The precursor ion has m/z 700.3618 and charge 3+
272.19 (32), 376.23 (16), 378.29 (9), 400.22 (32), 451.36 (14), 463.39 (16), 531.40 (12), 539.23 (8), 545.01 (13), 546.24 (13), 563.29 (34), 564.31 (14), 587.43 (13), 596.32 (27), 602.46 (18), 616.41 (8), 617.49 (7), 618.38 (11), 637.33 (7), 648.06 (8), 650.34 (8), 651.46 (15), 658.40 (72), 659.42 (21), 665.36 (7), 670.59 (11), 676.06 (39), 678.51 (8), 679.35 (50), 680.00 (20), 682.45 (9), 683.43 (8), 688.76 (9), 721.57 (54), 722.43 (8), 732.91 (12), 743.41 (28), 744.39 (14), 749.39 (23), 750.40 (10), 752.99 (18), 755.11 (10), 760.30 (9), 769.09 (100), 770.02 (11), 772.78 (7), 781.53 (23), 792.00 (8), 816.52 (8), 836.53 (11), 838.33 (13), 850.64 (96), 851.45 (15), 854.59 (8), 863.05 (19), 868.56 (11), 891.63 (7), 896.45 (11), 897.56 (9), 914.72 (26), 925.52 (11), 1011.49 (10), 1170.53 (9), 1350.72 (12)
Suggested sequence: [TMTpro]-PGGAAPLGYDFWYQPR (99%)
Elemental formula: C94[13C]7H140N22[15N]2O25 | Calculated mass: 2098.0597 Da | Precursor mass error: +1.8 ppm | Bond coverage: 10 of 15 | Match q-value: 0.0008 | Protein match: Methanethiol oxidase (SELENBP1, Q13228) | Protein positions: 180-195 | Organism: Homo sapiens
Peak annotations:
272.19 32 y2
376.23 16 none
378.29 9 none
400.22 32 y3
451.36 14 none
463.39 16 b8²⁺
531.40 12 none
539.23 8 none
545.01 13 b9²⁺
546.24 13 none
563.29 34 y4
564.31 14 y4+i
587.43 13 b4
596.32 27 none
602.46 18 b10²⁺
616.41 8 y9²⁺
617.49 7 none
618.38 11 none
637.33 7 none
648.06 8 none
650.34 8 none
651.46 15 none
658.40 72 b5
659.42 21 b5+i
665.36 7 none
670.59 11 none
676.06 39 b11²⁺
678.51 8 none
679.35 50 none
680.00 20 none
682.45 9 none
683.43 8 none
688.76 9 none
721.57 54 y11²⁺
722.43 8 none
732.91 12 none
743.41 28 none
744.39 14 none
749.39 23 y5
750.40 10 y5+i
752.99 18 none
755.11 10 none
760.30 9 none
769.09 100 b12²⁺
770.02 11 none
772.78 7 none
781.53 23 none
792.00 8 none
816.52 8 none
836.53 11 none
838.33 13 none
850.64 96 b13²⁺
851.45 15 none
854.59 8 none
863.05 19 none
868.56 11 b7
891.63 7 none
896.45 11 y6
897.56 9 none
914.72 26 b14²⁺
925.52 11 b8
1011.49 10 y7
1170.53 9 none
1350.72 12 b11

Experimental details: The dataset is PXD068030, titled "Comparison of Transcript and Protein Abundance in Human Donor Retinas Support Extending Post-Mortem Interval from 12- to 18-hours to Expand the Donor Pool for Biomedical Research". Species sampled: Homo sapiens. Sample conditions: material: retina (macular punch inferior to fovea); mixed in multiplex: post-mortem interval 12 h and 18 h, 7 donors; fraction: high pH fraction 30% acetonitrile. The protein sample was treated with trypsin for digestion. Acquisition: CID on Orbitrap Eclipse. MS2 resolution: low (0.5 m/z tolerance).